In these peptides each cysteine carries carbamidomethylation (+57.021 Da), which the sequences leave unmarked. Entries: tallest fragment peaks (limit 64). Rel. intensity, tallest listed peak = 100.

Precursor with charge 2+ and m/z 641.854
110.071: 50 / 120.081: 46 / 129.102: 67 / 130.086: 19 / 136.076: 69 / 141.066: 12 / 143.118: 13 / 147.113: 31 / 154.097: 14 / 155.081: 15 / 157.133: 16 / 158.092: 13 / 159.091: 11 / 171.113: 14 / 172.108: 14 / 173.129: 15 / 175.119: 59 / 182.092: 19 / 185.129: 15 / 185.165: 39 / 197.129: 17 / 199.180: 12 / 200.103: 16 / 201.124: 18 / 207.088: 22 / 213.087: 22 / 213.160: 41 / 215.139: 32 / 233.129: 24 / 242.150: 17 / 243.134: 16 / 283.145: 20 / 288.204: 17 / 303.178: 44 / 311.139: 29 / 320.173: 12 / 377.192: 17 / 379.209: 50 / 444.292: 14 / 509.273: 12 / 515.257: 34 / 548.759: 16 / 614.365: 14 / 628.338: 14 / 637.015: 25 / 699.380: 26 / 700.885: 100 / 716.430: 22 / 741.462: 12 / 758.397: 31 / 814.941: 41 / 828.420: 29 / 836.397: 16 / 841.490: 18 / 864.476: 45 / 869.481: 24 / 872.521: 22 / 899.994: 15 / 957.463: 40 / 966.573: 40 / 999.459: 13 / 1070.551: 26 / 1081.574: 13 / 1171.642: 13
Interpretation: VLIEEALPDQR
Posterior probability: 0.99
Could also be: none close
Chemical formula: C56H95N15O19 | Calculated monoisotopic mass: 1281.6929 Da | Matched intensity: 22% | Bonds covered: 8 of 10 | Measured neutral mass: 1281.693 Da | Stretches of unproven order: V1-L2, P8-D9
Peak labels:
- y1+, 175.119
- y2+, 303.178
- y4+, 515.257
- y5+, 628.338
- y6+, 699.380
- y7+, 828.420
- y8+, 957.463
- y9+, 1070.551
- b2+, 213.160
- y1-NH3+, 158.092
- a2+, 185.165

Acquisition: Enzymatic digestion was performed using trypsin. Fragmentation: HCD; instrument: Orbitrap Exploris 480.